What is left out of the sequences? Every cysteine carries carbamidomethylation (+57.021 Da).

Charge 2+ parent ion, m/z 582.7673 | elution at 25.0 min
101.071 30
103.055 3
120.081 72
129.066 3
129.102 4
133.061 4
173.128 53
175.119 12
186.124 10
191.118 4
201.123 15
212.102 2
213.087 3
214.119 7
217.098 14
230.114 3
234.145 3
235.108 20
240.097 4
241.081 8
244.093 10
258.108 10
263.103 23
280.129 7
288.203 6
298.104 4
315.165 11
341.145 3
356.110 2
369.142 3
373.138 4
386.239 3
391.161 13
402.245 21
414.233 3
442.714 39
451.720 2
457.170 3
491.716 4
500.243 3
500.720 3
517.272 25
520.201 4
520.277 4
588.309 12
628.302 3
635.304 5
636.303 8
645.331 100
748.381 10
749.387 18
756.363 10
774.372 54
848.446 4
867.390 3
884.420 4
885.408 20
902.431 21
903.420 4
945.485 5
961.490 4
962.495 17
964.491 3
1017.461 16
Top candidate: FDQEGADNLR (confidence 0.99)
Mods: none
Formula: C48H73N15O19
Intensity explained: 68%
Cleavages seen: 9 of 9
Source protein: Rhoptry neck protein RON3 (BN1205_064400, V4YW47)
Fragment assignments: 101.071 -> immonium Q | 120.081 -> immonium F | 129.066 -> int GA | 175.119 -> y1 | 230.114 -> int QE-CO | 235.108 -> a2 | 240.097 -> int QE-H2O | 244.093 -> int DQ | 258.108 -> int QE | 263.103 -> b2 | 288.203 -> y2 | 373.138 -> int DQE | 391.161 -> b3 | 402.245 -> y3 | 442.714 -> y8-H2O++ | 451.720 -> y8++ | 500.243 -> y4-NH3 | 500.720 -> y9-NH3++ | 517.272 -> y4 | 520.201 -> b4 | 588.309 -> y5 | 628.302 -> y6-NH3 | 645.331 -> y6 | 756.363 -> y7-H2O | 774.372 -> y7 | 884.420 -> y8-H2O | 885.408 -> y8-NH3 | 902.431 -> y8 | 1017.461 -> y9
Probable co-eluting peptide: TVNVIDTNASK, charge 2, m/z 581.31; its peaks: 201.123 -> b2 | 234.145 -> y2 | 315.165 -> b3 | 414.233 -> b4 | 748.381 -> y7 | 961.490 -> y9

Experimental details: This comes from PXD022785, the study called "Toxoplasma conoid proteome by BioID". The sample material stems from Toxoplasma gondii RH. Proteins were cut into peptides with trypsin. Data acquired on Q Exactive.